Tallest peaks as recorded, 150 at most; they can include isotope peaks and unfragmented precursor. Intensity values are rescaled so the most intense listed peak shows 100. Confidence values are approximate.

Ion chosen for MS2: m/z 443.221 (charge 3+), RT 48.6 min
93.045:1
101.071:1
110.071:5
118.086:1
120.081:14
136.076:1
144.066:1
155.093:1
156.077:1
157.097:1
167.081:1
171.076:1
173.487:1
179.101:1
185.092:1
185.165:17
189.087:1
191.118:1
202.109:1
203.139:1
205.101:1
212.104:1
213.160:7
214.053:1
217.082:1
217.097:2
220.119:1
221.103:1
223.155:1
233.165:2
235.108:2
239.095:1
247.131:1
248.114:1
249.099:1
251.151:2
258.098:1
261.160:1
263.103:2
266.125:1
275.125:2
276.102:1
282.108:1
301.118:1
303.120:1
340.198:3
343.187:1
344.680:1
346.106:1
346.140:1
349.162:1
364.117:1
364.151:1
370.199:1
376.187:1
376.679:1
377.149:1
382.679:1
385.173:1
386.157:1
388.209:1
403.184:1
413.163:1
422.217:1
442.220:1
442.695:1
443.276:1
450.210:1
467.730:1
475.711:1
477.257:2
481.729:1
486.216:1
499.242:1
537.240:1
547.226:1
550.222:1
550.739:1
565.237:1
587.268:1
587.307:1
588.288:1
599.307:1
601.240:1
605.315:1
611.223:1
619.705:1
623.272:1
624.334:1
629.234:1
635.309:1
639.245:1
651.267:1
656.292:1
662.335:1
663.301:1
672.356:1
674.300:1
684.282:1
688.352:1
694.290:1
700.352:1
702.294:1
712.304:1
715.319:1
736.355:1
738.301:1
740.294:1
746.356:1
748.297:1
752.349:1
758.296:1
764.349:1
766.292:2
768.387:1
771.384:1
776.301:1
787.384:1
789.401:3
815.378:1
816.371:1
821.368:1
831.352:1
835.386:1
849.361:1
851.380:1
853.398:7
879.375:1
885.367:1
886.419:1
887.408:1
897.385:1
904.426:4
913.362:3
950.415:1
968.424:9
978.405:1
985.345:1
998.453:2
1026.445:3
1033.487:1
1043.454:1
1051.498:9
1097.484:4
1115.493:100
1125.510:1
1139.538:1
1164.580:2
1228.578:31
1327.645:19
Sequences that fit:
- VLFDTM[Oxidation]QHHLA, firm
Mods: oxidation on M6; Calculated monoisotopic mass: 1326.6391 Da; Explained intensity: 85%; Protein: Microtubule-associated protein 1B (MAP1B, P46821); Precursor neutral mass: 1326.641 Da; Stretches of unproven order: L10-A11
Ion assignments: 101.071 (immonium Q); 110.071 (immonium H); 120.081 (immonium F); 185.165 (a2); 189.087 (internal DT-28); 203.139 (y2); 213.160 (b2); 217.082 (internal DT); 223.155 (internal HL-28); 233.165 (internal LF-28); 235.108 (internal FD-28); 247.131 (internal HH-28); 251.151 (internal HL); 261.160 (internal LF); 263.103 (internal FD); 266.125 (internal QH); 275.125 (internal HH); 276.102 (internal M[Oxidation]Q); 340.198 (y3); 344.680 (y6-64(2+)); 346.106 (internal DTM[Oxidation]-18); 346.140 (internal FDT-18); 364.117 (internal DTM[Oxidation]); 364.151 (internal FDT); 376.187 (internal LFD); 376.679 (y6(2+)); 377.149 (internal TM[Oxidation]Q); 388.209 (internal HHL); 403.184 (internal QHH); 413.163 (internal M[Oxidation]QH); 475.711 (y8-18(2+)); 477.257 (y4); 486.216 (b8-17(2+)); 550.222 (internal M[Oxidation]QHH); 588.288 (y5-17); 605.315 (y5); 688.352 (y6-64); 752.349 (y6); 789.401 (y7-64); 835.386 (y7-18); 853.398 (y7); 904.426 (y8-64); 950.415 (y8-18); 968.424 (y8); 1051.498 (y9-64); 1097.484 (y9-18); 1115.493 (y9); 1125.510 (b9); 1164.580 (y10-64); 1228.578 (y10); 1327.645 (precursor)

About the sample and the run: The biological source of the sample is Homo sapiens. Experimental condition: run type: fraction series; strain: SK-N-MC expressing HLA-A*02:01; material: cells; health: Ewing sarcoma; treatment: untreated; extract: HLA class I peptides (bb7.2 immunoprecipitation); fraction: 2. Which protease was used? None; the peptides were measured undigested. Instrument used: Orbitrap Fusion.